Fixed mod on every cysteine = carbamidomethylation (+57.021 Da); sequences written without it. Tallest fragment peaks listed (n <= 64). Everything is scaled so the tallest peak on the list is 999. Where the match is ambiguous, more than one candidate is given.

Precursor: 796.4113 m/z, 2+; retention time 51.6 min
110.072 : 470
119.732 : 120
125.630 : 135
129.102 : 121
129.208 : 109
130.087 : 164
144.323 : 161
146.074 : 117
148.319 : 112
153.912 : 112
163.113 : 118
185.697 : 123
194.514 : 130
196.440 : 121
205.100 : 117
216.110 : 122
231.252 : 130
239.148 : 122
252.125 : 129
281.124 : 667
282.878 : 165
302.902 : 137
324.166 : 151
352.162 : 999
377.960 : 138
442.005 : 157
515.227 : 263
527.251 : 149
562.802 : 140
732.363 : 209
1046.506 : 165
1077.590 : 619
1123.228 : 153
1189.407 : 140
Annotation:
- 1077.590: y9
- 281.124: b2
- 352.162: b3
- 515.227: b4
- 129.102: y1-18
- 130.087: y1-17
- 324.166: a3
- 110.072: imm. H
First choice: (ac)-THAYPFLSTEQKK
Estimated probability: 0.90
Elemental formula: C73H110N18O22
Precursor mass error: +2.4 ppm
Share of listed intensity explained: 49%
Protein: Fructose-bisphosphate aldolase (ALDOA, A0A671VEZ0)
Residues: 2-14
Protein's organism: Sparus aurata
Residues the ladder does not order: T1-H2, P5-K13

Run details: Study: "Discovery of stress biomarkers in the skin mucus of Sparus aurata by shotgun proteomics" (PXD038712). The sample derives from Sparus aurata. The sample: material: skin mucus; treatment: hypoxia. For digestion, trypsin was used. Instrument = Q Exactive.